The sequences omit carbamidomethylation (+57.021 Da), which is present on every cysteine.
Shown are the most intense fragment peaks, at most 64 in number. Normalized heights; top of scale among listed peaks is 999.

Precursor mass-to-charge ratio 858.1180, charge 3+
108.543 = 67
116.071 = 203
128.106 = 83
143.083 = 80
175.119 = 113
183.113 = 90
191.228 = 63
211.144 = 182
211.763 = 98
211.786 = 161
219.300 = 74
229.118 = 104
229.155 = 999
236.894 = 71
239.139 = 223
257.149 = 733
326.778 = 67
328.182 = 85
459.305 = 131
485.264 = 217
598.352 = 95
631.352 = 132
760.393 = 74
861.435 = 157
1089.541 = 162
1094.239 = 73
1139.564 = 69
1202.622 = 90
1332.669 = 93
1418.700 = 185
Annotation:
175.119	y1+
459.305	y4+
631.352	y6+
760.393	y7+
861.435	y8+
1089.541	y10+
1202.622	y11+
1418.700	y13+
257.149	b2+
485.264	b4+
598.352	b5+
239.139	b2-H2O+
116.071	a1+
229.155	a2+
229.118	int ID
Best hit: [Acetyl]-TLIDLVAESGISELEVTEGDGKVR - 0.40
Measured neutral mass: 2571.332 Da

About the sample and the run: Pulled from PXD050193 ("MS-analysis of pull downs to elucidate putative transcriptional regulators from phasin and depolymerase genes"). The material is from Cupriavidus necator H16. Biotinylated promoter DNA on streptavidin magnetic beads pulled down proteins from French-press lysates. Eluates were separated by SDS-PAGE, then in-gel reduced, alkylated and trypsin-digested, and desalted on C18 StageTips. Analysis used a 50 cm C18 nanoLC column on a Q Exactive HF, DDA top10 HCD. Experimental condition: strain: Re2058/pCB113 (derived from H16); material: promoter pull-down eluate from crude protein extract; medium: mineral salts medium with canola oil and urea; treatment: promoter DNA pull-down. Proteolysis: trypsin. Spectrometer: Q Exactive HF. Note that fragments of known charge are reported as if singly charged.